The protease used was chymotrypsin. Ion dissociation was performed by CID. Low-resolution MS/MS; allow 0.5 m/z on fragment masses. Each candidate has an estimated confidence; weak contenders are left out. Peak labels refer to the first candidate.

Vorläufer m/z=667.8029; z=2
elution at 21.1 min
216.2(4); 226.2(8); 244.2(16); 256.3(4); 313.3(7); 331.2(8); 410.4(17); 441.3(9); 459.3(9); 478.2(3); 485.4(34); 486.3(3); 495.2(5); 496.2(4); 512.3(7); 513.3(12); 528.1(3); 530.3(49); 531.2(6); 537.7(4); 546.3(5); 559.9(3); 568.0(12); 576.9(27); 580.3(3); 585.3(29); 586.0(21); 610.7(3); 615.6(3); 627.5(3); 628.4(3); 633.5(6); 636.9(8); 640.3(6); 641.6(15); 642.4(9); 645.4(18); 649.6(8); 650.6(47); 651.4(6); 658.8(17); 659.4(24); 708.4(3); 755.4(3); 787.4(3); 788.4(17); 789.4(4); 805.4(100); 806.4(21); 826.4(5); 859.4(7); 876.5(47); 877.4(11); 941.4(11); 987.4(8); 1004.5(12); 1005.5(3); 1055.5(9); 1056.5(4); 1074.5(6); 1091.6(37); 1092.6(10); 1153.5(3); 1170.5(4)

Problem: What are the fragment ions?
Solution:
m/z 216.2: a2
m/z 226.2: b2-H2O
m/z 244.2: b2
m/z 313.3: b3-H2O
m/z 331.2: b3
m/z 441.3: b4-H2O
m/z 459.3: b4
m/z 512.3: b5-H2O
m/z 513.3: b5-NH3
m/z 530.3: b5
m/z 531.2: b5 13C
m/z 546.3: y10++
m/z 580.3: y5
m/z 585.3: b11++
m/z 627.5: b6
m/z 658.8: parent-H2O++
m/z 708.4: y6
m/z 755.4: b7
m/z 787.4: y7-H2O
m/z 788.4: y7-NH3
m/z 789.4: y7-NH3 13C
m/z 805.4: y7
m/z 806.4: y7 13C
m/z 826.4: b8
m/z 859.4: y8-NH3
m/z 876.5: y8
m/z 877.4: y8 13C
m/z 941.4: b9
m/z 987.4: y9-NH3
m/z 1004.5: y9
m/z 1005.5: y9 13C
m/z 1055.5: b10
m/z 1056.5: b10 13C
m/z 1074.5: y10-NH3
m/z 1091.6: y10
m/z 1092.6: y10 13C

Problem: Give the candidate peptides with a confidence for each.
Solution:
1) NESQAPKADNNF, 99%

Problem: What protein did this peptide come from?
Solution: Immunoglobulin G-binding protein A (spa, P38507, Staphylococcus aureus), residues 147 to 158.

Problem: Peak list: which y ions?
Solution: y5, y6, y7, y8, y9 and y10.

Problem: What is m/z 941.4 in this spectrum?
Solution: The peak at m/z 941.4 is b9: the first 9 residues (NESQAPKAD), charge 1+.